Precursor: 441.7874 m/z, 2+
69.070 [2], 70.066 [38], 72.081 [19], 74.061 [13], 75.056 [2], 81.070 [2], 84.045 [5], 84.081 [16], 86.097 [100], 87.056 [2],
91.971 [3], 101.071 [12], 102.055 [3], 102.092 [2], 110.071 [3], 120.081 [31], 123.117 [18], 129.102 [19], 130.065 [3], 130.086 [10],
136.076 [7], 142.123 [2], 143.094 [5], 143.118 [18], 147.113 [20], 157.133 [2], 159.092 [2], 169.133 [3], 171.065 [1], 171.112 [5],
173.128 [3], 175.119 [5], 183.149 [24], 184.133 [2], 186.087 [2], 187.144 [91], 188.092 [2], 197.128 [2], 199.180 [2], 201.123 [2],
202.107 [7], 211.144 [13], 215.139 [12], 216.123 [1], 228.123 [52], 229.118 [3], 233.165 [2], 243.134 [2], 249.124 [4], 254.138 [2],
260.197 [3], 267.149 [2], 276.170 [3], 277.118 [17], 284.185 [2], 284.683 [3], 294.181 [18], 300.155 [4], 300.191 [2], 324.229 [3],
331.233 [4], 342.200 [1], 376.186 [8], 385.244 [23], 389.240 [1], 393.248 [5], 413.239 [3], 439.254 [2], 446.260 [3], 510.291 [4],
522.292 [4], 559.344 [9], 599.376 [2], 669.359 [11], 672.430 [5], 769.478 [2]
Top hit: LPILDAIK [very high, 99%]
Modifications: none; Formula: C42H75N9O11; Calculated mass: 881.5586 Da; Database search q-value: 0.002; Neutral mass: 881.560 Da; Residues whose order the peaks leave open: none
Assignments:
* 147.113 = y1
* 260.197 = y2
* 331.233 = y3
* 446.260 = y4
* 559.344 = y5
* 672.430 = y6
* 769.478 = y7
* 385.244 = y7^2+
* 211.144 = b2
* 324.229 = b3
* 129.102 = y1-18
* 130.086 = y1-17
* 183.149 = a2
* 300.155 = int. LDA
* 342.200 = int. ILD
* 413.239 = int. ILDA
* 439.254 = int. PILD
* 510.291 = int. PILDA
* 70.066 = P immonium
* 84.081 = K-17 immonium
* 86.097 = L/I immonium

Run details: The digesting enzyme was trypsin. Mass spectrometer Q Exactive, fragmentation HCD.